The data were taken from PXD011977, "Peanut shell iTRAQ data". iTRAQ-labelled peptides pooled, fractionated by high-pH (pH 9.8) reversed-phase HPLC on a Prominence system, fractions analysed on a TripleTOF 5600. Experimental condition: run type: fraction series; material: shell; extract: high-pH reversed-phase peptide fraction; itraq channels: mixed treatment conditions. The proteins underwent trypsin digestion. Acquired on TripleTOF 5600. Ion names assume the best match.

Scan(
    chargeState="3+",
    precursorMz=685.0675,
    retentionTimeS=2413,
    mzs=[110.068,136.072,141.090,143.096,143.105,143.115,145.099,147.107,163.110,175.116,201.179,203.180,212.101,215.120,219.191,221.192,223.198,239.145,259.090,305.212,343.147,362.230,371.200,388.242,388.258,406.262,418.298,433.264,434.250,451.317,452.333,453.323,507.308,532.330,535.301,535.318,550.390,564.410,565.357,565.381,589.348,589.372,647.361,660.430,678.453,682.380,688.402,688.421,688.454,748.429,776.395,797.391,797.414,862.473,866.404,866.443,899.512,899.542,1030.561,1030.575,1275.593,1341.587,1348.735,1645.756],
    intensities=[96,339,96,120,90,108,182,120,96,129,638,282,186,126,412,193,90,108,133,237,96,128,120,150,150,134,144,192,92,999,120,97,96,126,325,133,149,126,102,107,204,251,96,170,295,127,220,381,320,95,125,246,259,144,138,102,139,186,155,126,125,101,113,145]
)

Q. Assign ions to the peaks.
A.
y1 +K[iTRAQ8plex]: 451.317
y2 +N: 565.357
y3 +L: 678.453
b1 +[iTRAQ8plex]-Q: 433.264
b2 +V: 532.330
b3 +G: 589.372
b4 +V: 688.421
b6 +PN: 899.512
b7 +M: 1030.561
y3-H2O: 660.430
y9-NH3: 1348.735
tag ion: 305.212

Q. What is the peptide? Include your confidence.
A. [iTRAQ8plex]-QVGVPNMVVFLNK[iTRAQ8plex] (almost certain)